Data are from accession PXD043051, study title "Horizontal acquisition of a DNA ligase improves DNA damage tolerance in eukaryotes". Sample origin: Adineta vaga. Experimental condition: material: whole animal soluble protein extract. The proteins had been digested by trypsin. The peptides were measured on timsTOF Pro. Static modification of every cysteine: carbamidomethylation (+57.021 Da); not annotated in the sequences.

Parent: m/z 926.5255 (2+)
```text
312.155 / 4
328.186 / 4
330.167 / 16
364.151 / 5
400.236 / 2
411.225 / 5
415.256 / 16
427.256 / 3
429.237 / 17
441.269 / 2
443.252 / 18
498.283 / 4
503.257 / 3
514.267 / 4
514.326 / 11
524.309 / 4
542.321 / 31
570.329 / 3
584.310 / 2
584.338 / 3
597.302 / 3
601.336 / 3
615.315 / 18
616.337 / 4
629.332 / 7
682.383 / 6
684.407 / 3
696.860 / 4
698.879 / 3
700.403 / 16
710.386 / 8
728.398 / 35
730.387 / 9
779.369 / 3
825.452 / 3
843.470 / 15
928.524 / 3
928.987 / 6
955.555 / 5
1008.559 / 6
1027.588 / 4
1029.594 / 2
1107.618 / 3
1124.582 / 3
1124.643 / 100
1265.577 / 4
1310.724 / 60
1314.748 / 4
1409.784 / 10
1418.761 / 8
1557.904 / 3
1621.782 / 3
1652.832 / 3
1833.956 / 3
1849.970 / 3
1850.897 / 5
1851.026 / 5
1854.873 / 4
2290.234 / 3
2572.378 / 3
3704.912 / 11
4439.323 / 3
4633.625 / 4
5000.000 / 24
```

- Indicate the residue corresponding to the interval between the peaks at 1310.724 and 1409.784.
  Gap 99.060: valine (V), residue mass 99.068.

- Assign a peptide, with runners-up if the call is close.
  LTDIVWPAILNLAQER
Certainty: 0.99

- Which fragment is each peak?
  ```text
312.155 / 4 b3-H2O
328.186 / 4 int(DIV)
330.167 / 16 b3
364.151 / 5 n/a
400.236 / 2 n/a
411.225 / 5 n/a
415.256 / 16 a4
427.256 / 3 n/a
429.237 / 17 int(TDIV)
441.269 / 2 n/a
443.252 / 18 b4
498.283 / 4 n/a
503.257 / 3 y4
514.267 / 4 int(DIVW)
514.326 / 11 a5
524.309 / 4 b5-H2O
542.321 / 31 b5
570.329 / 3 n/a
584.310 / 2 n/a
584.338 / 3 n/a
597.302 / 3 n/a
601.336 / 3 n/a
615.315 / 18 n/a
616.337 / 4 y5
629.332 / 7 n/a
682.383 / 6 n/a
684.407 / 3 n/a
696.860 / 4 n/a
698.879 / 3 n/a
700.403 / 16 a6
710.386 / 8 b6-H2O
728.398 / 35 b6
730.387 / 9 y6
779.369 / 3 n/a
825.452 / 3 b7
843.470 / 15 y7
928.524 / 3 n/a
928.987 / 6 n/a
955.555 / 5 n/a
1008.559 / 6 n/a
1027.588 / 4 y9
1029.594 / 2 n/a
1107.618 / 3 y10-NH3
1124.582 / 3 n/a
1124.643 / 100 y10
1265.577 / 4 n/a
1310.724 / 60 y11
1314.748 / 4 n/a
1409.784 / 10 y12
1418.761 / 8 n/a
1557.904 / 3 n/a
1621.782 / 3 n/a
1652.832 / 3 n/a
1833.956 / 3 n/a
1849.970 / 3 n/a
1850.897 / 5 n/a
1851.026 / 5 n/a
1854.873 / 4 n/a
2290.234 / 3 n/a
2572.378 / 3 n/a
3704.912 / 11 n/a
4439.323 / 3 n/a
4633.625 / 4 n/a
5000.000 / 24 n/a
```

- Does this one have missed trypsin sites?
  No, none.